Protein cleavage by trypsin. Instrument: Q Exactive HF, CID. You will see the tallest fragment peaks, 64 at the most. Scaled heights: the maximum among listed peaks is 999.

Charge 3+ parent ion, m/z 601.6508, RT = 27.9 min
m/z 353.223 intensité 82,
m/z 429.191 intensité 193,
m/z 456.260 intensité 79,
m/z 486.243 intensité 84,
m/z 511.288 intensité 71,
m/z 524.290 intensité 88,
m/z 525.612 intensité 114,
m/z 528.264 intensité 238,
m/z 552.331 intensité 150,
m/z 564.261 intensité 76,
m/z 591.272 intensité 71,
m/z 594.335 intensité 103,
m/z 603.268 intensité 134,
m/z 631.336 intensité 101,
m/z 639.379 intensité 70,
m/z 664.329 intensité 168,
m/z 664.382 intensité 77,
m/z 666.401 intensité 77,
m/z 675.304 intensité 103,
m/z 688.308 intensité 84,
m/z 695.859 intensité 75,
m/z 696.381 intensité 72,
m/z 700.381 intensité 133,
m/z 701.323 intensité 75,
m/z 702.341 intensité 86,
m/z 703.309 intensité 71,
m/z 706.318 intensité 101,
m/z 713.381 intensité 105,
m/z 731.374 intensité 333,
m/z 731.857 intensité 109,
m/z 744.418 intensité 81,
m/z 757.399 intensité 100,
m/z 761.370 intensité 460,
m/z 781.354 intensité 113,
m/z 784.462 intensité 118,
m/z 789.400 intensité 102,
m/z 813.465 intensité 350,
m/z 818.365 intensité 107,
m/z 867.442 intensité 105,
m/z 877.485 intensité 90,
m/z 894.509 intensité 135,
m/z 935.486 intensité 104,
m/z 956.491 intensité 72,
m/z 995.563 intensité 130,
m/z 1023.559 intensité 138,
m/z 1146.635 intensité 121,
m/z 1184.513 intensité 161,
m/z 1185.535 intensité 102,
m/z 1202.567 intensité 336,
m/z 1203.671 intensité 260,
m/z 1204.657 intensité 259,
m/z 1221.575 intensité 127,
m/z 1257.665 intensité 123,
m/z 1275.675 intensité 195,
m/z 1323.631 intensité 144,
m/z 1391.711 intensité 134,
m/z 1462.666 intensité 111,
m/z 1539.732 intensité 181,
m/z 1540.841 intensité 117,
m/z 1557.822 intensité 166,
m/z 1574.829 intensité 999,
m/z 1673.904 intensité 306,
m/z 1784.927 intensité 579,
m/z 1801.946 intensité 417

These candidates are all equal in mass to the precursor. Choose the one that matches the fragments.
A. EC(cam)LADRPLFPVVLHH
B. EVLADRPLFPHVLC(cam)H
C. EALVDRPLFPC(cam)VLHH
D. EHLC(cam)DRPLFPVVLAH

B

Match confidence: 99%
Marked peaks: 1574.83 y13+, 731.37 y12++, 1673.90 y14+, 528.26 b5+, 1275.68 b11+, 429.19 y3+, 1557.82 y13-NH3+, 1023.56 b9-H2O+, 894.51 b8+, 1257.67 b11-H2O+, 525.61 y13+++, 877.49 b8-NH3+, 744.42 b13++, 695.86 y11++